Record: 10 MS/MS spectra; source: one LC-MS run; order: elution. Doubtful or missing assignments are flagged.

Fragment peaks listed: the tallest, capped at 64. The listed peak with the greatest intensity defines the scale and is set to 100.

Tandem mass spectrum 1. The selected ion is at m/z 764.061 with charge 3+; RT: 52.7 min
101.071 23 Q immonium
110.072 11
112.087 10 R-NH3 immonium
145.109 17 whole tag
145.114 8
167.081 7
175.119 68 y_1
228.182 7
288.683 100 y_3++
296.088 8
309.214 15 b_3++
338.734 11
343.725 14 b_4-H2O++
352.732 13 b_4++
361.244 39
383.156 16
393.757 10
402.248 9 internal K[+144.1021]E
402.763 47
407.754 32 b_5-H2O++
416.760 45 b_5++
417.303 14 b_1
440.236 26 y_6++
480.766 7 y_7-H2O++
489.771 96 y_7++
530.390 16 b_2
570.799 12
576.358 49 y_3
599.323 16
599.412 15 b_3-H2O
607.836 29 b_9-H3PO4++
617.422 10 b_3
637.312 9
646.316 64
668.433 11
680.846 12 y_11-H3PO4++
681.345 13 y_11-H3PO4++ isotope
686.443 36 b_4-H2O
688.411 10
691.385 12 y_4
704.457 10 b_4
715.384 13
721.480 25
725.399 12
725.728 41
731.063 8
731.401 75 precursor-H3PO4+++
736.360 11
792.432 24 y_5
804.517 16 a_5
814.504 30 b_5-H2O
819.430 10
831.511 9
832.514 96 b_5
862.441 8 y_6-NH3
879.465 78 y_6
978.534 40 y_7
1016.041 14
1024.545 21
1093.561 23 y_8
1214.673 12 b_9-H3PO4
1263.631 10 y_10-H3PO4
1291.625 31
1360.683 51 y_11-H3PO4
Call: [+144.1021]-K[+144.1021]LSSQPST[+79.9663]DVSTDK[+144.1021]ER (0.50); or [+144.1021]-K[+144.1021]LSSQPS[+79.9663]TDVSTDK[+144.1021]ER (0.50)

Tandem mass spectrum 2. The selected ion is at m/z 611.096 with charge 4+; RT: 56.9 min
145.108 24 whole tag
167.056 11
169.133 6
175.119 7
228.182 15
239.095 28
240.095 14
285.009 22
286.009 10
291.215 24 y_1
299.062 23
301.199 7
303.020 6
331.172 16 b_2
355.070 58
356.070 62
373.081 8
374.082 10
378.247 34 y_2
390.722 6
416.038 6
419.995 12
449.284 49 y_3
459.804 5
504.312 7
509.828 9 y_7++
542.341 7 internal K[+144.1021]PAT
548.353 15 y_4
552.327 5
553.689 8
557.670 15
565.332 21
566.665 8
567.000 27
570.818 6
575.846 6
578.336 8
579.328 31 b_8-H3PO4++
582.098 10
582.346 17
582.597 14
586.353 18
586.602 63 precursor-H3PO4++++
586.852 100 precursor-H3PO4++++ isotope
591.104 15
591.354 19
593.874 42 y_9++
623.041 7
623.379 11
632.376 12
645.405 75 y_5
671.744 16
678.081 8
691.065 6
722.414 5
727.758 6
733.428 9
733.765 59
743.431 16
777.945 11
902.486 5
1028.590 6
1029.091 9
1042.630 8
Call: [+144.1021]-ADSRES[+79.9663]LK[+144.1021]PATK[+144.1021]PVASK[+144.1021] (0.50); or [+144.1021]-ADS[+79.9663]RESLK[+144.1021]PATK[+144.1021]PVASK[+144.1021] (0.50)

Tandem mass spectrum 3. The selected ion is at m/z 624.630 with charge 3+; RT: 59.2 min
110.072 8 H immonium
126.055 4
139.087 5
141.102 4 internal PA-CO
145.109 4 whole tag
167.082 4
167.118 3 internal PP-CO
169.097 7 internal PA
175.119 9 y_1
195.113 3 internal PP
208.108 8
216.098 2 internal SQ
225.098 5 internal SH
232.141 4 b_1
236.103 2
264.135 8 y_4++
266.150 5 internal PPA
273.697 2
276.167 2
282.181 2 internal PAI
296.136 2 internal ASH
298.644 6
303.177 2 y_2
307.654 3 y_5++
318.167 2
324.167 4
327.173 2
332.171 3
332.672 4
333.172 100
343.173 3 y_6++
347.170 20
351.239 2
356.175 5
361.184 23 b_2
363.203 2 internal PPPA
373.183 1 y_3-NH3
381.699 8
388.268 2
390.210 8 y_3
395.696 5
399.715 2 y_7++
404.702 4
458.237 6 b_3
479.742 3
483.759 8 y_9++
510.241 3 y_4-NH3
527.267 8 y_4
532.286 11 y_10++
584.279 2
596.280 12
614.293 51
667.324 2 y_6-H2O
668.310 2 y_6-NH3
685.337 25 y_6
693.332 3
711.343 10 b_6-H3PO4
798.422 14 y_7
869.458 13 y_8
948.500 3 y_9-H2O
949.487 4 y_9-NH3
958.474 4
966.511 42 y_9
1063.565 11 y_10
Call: [+144.1021]-SEPSS[+79.9663]PPPAIASHSQR (0.85); or [+144.1021]-SEPS[+79.9663]SPPPAIASHSQR (0.15)

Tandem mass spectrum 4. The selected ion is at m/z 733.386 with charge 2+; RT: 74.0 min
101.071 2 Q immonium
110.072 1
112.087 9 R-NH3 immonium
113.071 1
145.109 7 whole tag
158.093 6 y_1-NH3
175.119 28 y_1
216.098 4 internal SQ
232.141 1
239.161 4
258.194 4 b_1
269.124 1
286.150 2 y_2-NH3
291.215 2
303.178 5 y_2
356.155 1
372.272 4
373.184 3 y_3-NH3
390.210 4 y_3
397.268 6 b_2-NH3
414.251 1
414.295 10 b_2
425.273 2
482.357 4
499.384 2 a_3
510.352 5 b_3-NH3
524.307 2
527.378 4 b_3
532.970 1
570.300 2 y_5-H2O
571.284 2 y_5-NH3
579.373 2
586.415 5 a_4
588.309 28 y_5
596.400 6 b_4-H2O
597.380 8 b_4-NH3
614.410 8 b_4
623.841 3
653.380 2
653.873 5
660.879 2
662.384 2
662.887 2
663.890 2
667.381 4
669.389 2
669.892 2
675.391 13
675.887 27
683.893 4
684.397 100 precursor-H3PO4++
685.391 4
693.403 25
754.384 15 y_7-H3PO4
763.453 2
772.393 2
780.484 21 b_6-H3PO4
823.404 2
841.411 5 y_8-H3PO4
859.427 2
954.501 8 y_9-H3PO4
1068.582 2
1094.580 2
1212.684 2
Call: [+144.1021]-LRLSPS[+79.9663]PTSQR (0.98)

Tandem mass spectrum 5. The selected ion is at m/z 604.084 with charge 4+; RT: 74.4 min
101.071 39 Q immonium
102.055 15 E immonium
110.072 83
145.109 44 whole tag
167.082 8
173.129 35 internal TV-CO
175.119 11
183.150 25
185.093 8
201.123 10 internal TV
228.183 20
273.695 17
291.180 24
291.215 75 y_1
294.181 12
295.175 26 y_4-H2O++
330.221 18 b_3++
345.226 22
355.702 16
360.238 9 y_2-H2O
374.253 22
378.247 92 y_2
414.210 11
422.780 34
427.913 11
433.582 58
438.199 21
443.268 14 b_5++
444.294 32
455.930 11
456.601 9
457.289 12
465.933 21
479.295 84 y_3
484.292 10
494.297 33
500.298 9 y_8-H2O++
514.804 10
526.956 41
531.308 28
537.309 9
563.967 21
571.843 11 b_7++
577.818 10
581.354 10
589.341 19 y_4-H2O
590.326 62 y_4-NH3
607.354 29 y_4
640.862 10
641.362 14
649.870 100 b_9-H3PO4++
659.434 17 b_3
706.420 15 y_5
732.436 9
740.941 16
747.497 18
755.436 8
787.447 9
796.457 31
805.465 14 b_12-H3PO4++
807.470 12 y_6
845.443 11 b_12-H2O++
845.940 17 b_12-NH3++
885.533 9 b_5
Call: [+144.1021]-LEK[+144.1021]PETRSS[+79.9663]PITVQTSK[+144.1021] (0.85); or [+144.1021]-LEK[+144.1021]PETRS[+79.9663]SPITVQTSK[+144.1021] (0.10)

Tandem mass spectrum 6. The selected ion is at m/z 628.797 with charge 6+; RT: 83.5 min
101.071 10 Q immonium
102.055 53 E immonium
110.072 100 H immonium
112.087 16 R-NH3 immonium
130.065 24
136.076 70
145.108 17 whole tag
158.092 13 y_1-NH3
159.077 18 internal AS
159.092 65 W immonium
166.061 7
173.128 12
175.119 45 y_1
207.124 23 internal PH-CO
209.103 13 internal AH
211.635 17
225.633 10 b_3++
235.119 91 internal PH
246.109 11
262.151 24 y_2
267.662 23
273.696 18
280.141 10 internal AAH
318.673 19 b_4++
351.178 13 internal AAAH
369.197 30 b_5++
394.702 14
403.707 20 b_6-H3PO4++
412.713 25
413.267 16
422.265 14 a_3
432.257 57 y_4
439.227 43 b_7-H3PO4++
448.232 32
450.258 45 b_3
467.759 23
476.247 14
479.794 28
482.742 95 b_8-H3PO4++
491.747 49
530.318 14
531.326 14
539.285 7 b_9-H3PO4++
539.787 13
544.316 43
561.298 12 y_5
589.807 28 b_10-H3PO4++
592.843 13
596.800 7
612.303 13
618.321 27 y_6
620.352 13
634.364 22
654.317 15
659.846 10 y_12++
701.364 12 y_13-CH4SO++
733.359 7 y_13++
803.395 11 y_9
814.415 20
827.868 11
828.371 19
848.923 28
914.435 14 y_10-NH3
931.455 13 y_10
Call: [+144.1021]-APHWTS[+79.9663]ASLTEAAAHPHSPEM[+15.9949]K[+144.1021]DQGGAGEGLSR (0.50); or [+144.1021]-APHWTSAS[+79.9663]LTEAAAHPHSPEM[+15.9949]K[+144.1021]DQGGAGEGLSR (0.30); or [+144.1021]-APHWT[+79.9663]SASLTEAAAHPHSPEM[+15.9949]K[+144.1021]DQGGAGEGLSR (0.15)

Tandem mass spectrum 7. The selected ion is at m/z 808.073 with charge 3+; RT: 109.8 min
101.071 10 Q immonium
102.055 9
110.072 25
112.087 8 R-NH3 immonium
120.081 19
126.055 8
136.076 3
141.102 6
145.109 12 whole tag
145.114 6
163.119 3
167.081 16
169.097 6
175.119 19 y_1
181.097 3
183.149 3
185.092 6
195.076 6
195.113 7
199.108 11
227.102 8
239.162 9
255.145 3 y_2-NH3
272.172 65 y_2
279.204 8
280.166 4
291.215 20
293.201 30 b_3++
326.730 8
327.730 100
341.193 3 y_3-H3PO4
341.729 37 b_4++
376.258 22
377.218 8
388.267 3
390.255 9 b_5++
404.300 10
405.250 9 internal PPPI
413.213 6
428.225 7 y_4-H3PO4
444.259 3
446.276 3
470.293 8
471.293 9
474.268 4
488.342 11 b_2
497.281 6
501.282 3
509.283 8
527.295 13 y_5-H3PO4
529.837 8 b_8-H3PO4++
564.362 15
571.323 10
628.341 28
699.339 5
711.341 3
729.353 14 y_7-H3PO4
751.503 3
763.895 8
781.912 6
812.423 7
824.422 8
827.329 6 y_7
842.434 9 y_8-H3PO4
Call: [+144.1021]-K[+144.1021]APPPPIS[+79.9663]PTQLSDVSS[+79.9663]PR (0.95)

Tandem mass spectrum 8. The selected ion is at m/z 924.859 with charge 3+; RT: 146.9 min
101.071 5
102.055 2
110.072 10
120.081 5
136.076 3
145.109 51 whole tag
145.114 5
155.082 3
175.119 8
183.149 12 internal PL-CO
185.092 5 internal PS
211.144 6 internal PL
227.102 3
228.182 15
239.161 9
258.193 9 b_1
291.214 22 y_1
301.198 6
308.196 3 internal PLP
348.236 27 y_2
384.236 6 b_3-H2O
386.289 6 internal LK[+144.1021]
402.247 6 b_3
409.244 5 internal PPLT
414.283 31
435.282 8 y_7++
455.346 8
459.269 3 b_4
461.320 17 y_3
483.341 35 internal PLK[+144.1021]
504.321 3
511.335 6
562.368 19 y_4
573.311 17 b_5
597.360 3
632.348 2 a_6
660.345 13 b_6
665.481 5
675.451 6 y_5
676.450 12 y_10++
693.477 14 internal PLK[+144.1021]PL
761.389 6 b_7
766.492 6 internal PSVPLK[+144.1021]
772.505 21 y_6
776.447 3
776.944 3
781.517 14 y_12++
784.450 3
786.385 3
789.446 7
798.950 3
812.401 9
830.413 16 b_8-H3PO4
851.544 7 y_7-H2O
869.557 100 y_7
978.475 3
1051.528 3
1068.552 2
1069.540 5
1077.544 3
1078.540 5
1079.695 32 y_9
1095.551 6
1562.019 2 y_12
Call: [+144.1021]-IGSGNSTS[+79.9663]PSVPLK[+144.1021]PLPPLTLGK[+144.1021] (0.85); or [+144.1021]-IGSGNSTSPS[+79.9663]VPLK[+144.1021]PLPPLTLGK[+144.1021] (0.10)

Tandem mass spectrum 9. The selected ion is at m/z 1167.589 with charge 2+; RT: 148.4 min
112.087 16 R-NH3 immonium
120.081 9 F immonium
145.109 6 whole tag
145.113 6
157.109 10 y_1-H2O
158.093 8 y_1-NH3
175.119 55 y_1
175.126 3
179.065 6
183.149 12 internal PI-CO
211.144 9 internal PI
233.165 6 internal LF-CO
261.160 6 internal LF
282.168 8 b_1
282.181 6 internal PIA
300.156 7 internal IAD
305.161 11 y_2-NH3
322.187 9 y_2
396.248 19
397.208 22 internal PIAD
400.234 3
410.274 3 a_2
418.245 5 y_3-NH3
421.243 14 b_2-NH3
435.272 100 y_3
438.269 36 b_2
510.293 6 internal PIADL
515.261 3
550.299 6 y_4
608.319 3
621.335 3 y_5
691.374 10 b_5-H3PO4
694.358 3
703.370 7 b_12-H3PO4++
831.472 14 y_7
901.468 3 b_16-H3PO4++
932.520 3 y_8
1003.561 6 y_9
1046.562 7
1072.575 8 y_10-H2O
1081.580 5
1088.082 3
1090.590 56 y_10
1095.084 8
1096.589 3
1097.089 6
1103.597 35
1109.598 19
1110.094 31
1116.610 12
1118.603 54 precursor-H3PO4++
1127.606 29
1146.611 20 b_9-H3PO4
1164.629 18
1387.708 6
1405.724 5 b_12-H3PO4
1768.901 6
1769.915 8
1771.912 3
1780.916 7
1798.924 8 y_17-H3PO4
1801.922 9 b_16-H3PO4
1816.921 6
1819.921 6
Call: [+144.1021]-HRPSS[+79.9663]LNLDSATPIADLFR (0.55); or [+144.1021]-HRPS[+79.9663]SLNLDSATPIADLFR (0.30); or [+144.1021]-HRPSSLNLDS[+79.9663]ATPIADLFR (0.10)

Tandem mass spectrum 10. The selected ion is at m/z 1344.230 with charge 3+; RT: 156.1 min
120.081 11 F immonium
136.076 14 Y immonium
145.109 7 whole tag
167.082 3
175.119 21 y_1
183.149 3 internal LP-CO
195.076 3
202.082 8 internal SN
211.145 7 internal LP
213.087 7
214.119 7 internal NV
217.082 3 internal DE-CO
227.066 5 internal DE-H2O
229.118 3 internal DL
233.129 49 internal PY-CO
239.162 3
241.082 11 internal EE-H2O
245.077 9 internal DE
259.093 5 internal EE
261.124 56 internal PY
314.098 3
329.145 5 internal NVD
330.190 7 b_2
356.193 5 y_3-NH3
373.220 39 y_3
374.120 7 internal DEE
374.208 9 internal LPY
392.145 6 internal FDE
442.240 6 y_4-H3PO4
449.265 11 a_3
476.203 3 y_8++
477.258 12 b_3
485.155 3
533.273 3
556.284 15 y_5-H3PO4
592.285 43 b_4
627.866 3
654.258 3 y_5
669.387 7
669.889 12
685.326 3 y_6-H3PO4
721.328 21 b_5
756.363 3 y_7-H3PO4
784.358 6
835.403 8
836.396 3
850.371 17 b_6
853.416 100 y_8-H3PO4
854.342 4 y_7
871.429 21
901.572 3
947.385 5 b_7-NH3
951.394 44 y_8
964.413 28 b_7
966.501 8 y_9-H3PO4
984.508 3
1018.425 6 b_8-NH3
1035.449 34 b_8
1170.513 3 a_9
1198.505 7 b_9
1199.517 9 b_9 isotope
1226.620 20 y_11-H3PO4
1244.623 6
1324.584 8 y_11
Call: [+144.1021]-ANFDEENAYFEDEEEDSSNVDLPYIPAENS[+79.9663]PTR (0.99)

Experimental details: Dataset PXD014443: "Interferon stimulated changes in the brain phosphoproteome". Sample source (organism): Mus musculus. Conditions of this sample: material: primary astrocytes; extract: singly phosphorylated peptides; fraction: 2. The protein sample was treated with trypsin for digestion. Acquisition was done on Q Exactive.